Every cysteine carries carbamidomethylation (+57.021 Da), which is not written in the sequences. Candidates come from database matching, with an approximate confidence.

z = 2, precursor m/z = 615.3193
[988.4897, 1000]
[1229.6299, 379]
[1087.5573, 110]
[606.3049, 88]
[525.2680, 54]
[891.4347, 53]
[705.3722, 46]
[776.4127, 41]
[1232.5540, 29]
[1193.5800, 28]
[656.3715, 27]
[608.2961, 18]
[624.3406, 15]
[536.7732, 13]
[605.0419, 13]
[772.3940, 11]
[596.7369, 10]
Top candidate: AAVPDAVGK[+86.0368]CR
ID confidence: probable, 85%
Could also be: none close
Modifications: hydroxyisobutyrylation on K9 | Calculated monoisotopic mass: 1228.6234 Da | Share of listed intensity explained: 92% | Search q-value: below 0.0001
Interpreted peaks:
y4: 606.30
y5: 705.37
y6: 776.41
y7: 891.43
y8: 988.49
y9: 1087.56
b6: 525.27
b7: 624.34
parent: 1229.63

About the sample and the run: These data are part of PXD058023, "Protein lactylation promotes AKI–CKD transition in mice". Species of origin: Mus musculus. Sample conditions: material: kidney. Peptides were produced with trypsin as the protease. Mass spectrometer: timsTOF Pro. Fragments with a clear isotope pattern were recalculated as singly charged ions.